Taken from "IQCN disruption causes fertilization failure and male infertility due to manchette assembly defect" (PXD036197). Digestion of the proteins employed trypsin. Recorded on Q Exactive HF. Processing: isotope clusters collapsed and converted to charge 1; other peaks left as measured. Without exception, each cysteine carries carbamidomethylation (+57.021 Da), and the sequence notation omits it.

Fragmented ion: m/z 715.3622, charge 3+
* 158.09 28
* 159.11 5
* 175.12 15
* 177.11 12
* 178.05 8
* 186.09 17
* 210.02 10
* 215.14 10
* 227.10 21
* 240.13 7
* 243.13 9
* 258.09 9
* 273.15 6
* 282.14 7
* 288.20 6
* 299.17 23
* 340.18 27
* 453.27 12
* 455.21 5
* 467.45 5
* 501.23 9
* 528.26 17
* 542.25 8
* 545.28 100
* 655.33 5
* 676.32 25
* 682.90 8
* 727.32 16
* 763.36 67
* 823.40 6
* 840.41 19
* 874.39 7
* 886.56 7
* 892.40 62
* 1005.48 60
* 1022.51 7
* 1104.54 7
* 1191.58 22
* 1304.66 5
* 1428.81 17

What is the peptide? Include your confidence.
NALSDPEILSVLESMPCLR
Chance of being right: 0.99

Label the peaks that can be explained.
  175.12 y1+
  288.20 y2+
  545.28 y4+
  273.15 y4++
  676.32 y5+
  763.36 y6+
  892.40 y7+
  1005.48 y8+
  1104.54 y9+
  1191.58 y10+
  1304.66 y11+
  186.09 b2+
  299.17 b3+
  501.23 b5+
  727.32 b7+
  840.41 b8+
  528.26 y4-NH3+
  874.39 y7-H2O+
  282.14 b3-NH3+
  1022.51 b10-H2O+
  158.09 a2+
  215.14 internal-EI-CO
  227.10 internal-PE
  243.13 internal-EI
  258.09 internal-PC
  340.18 internal-PEI
  453.27 internal-PEIL
  455.21 internal-DPEI

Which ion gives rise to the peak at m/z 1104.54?
That's y9+ at m/z 1104.54, in other words the last 9 residues (VLESMPCLR), charge 1+.

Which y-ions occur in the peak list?
y1, y2, y4, y5, y6, y7, y8, y9, y10 and y11.

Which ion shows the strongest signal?
The peak at m/z 545.28 is the ion y4+, which here means the last 4 residues (PCLR), charge 1+.